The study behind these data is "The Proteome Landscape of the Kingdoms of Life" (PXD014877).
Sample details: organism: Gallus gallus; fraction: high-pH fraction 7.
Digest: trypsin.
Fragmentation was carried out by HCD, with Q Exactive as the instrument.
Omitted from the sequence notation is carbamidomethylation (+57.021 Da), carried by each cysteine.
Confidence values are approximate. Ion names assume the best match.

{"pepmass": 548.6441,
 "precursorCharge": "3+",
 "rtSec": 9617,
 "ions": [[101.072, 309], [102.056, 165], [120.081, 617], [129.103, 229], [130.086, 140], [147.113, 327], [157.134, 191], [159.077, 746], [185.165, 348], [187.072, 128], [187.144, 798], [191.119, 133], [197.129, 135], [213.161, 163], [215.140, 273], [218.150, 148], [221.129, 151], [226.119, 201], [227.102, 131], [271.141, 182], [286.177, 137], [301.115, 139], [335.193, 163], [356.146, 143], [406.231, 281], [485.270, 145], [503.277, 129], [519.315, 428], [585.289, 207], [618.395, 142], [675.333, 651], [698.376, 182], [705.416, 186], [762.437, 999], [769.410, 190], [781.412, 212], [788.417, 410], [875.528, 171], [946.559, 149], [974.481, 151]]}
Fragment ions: 147.113: y1 +K, 335.193: y3 +TS, 406.231: y4 +A, 519.315: y5 +I, 705.416: y7 +SV, 762.437: y8 +G, 875.528: y9 +L, 946.559: y10 +A, 213.161: b2 +VL, 585.289: b6, 698.376: b7 +L, 769.410: b8 +A, 129.103: y1-18, 130.086: y1-17, 185.165: a2, 286.177: int(IAT), 102.056: Imm-E
ID: VLDAEGLALGSVIATSK (99%)
Monoisotopic mass: 1642.9142 Da | Bond coverage: 10 of 16 | Precursor neutral mass: 1642.910 Da